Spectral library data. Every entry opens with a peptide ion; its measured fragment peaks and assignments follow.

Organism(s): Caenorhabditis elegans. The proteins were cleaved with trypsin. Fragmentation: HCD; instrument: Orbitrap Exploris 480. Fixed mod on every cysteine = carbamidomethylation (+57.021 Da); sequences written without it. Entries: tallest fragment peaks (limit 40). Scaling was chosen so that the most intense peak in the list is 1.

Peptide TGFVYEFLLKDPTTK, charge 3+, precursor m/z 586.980
120.080: 1.000 Imm-F
123.955: 0.114
159.076: 0.189 b2
172.746: 0.114
219.149: 0.164
293.110: 0.175
306.146: 0.191 b3
440.178: 0.131 int(YEF)
446.258: 0.415 y4
452.009: 0.120
491.175: 0.130
596.337: 0.132 y10^2
677.863: 0.242 y11^2
689.390: 0.168 y6
727.397: 0.159 y12^2
802.452: 0.149 y7
909.472: 0.152
1062.621: 0.234 y9
1063.590: 0.118
1696.477: 0.125
P(correct): 99%